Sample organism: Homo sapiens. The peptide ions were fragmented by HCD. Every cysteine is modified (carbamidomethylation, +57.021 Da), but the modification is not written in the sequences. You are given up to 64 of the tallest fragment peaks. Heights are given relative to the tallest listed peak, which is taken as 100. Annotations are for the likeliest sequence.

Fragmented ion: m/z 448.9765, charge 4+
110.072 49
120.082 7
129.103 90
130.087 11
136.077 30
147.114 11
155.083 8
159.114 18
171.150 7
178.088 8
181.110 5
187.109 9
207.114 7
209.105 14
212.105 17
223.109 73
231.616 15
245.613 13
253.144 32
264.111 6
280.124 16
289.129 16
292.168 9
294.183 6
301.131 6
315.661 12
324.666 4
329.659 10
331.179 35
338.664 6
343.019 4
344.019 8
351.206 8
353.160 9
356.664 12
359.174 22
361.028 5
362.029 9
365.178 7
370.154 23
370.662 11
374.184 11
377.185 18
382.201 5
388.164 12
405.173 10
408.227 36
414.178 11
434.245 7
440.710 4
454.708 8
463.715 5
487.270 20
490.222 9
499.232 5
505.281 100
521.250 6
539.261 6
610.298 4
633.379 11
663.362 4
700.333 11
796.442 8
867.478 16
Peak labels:
y1 147.11
y2 294.18
y3 351.21
y4 408.23
y5 505.28
y5++ 253.14
y6 633.38
y7 796.44
y8 867.48
y8++ 434.25
b3 388.16
b7++ 370.66
b8++ 414.18
b9++ 463.72
b10++ 499.23
y1-H2O 129.10
y1-NH3 130.09
b3-H2O 370.15
b8-H2O++ 405.17
b9-H2O++ 454.71
b10-H2O++ 490.22
a2 223.11
internal PG 155.08
internal SV-CO 159.11
internal HA-CO 181.11
internal SV 187.11
internal HA 209.11
internal PGG 212.11
internal YK 292.17
internal YH 301.13
internal HASG 353.16
internal PGGF 359.17
immonium H 110.07
immonium F 120.08
immonium Y 136.08
Likeliest peptide: SYHASGHSVAYKPGGFK, firm, 99%
Elemental formula: C82H117N23O23 | Theoretical neutral mass: 1791.8693 Da | Explained intensity: 71% | Cleavages seen: 11 of 16 | Neutral mass: 1791.877 Da | Stretches of unproven order: S1-H3, A4-H7